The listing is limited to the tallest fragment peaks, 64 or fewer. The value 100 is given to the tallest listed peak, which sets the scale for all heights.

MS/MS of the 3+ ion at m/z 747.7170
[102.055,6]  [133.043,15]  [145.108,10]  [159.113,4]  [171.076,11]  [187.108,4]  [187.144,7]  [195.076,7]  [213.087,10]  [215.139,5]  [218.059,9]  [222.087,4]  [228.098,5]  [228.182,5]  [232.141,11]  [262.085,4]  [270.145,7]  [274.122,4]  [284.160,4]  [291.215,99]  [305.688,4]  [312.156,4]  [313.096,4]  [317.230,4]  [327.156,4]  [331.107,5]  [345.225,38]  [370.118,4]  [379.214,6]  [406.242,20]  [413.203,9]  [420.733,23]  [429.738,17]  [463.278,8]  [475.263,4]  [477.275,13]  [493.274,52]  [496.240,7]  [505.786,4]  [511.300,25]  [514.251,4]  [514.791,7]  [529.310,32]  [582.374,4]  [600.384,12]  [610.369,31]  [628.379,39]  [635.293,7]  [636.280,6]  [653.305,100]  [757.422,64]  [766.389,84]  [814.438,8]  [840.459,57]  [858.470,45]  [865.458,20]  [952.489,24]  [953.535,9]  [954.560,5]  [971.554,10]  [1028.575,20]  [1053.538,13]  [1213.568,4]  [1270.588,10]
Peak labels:
102.055,imm(E)
133.043,imm(C(cam))
145.108,cleaved tag
159.113,internal-SV-CO
187.108,internal-SV
187.144,internal-TL-CO
215.139,internal-TL
218.059,internal-GC(+57.02)
232.141,b1
262.085,internal-C(+57.02)T
274.122,internal-IC(+57.02)
284.160,internal-PSV
291.215,y1
317.230,a2
327.156,y4 2+
345.225,b2
406.242,y2
413.203,internal-PSVE
475.263,y3-H2O
493.274,y3
511.300,b4-H2O
514.251,internal-PSVET
529.310,b4
600.384,a5
610.369,b5-H2O
628.379,b5
635.293,y4-H2O
636.280,y4-NH3
653.305,y4
757.422,b6
766.389,y5
840.459,b7-H2O
858.470,b7
865.458,y6
952.489,y7
953.535,b8-H2O
971.554,b8
1028.575,b9
1053.538,y8
1213.568,y9
1270.588,y10
Candidate sequences:
1. (+144.10)-SLPSVETLGC(+57.02)TSVIC(+57.02)SDK(+144.10), 0.99
PTMs: an iTRAQ 4-plex tag on the N-terminus, carbamidomethylation on C10, carbamidomethylation on C15 and an iTRAQ 4-plex tag on K18 | Bonds covered: 16 of 17 | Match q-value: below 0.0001 | Observed mass: 2240.129 Da

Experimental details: The analysed material came from Mus musculus. Experimental condition: material: sperm; itraq mix: Cmtm4 knockout and wild type. Digested with trypsin. Instrument = Q Exactive.